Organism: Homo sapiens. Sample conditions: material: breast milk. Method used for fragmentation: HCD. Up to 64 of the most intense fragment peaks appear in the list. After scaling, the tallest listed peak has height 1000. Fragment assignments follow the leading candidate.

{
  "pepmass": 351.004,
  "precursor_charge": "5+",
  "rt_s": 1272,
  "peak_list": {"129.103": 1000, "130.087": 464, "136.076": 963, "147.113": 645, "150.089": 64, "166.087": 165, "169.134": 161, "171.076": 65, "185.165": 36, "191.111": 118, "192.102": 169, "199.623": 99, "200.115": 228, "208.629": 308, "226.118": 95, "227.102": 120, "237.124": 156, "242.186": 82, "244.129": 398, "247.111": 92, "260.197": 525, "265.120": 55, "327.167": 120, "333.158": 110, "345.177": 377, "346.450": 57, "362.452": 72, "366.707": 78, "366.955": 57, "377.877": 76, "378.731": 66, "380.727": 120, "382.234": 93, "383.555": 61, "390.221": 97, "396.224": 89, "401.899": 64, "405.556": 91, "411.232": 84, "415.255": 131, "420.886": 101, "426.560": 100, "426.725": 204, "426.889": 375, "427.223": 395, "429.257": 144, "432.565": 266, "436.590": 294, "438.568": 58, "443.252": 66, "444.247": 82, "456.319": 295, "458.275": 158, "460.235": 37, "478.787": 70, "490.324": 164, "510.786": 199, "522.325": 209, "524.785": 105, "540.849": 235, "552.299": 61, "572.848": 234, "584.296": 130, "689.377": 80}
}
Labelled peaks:
147.113: y1
260.197: y2
456.319: y4
458.275: y8++
522.325: y9++
572.848: y10++
382.234: y10+++
436.590: y11+++
244.129: b2
345.177: b3
444.247: b4
383.555: b10+++
432.565: b11+++
129.103: y1-H2O
130.087: y1-NH3
242.186: y2-H2O
490.324: y9-CH4SO++
540.849: y10-CH4SO++
226.118: b2-H2O
227.102: b2-NH3
327.167: b3-H2O
427.223: b4-NH3
237.124: YT-CO internal
247.111: VM[+15.9949] internal
265.120: YT internal
460.235: GRVM[+15.9949] internal
136.076: immonium Y
Sequences that fit:
  KDTVYTKGRVM[+15.9949]PVLK (99%)
Mods: oxidation on M11 | Calculated monoisotopic mass: 1749.9811 Da | Matched intensity: 64% | Protein match: Beta-casein (CSN2, P05814) | Protein's organism: Homo sapiens | Observed mass: 1749.984 Da | Stretches of unproven order: K1-D2, G8-V10, P12-V13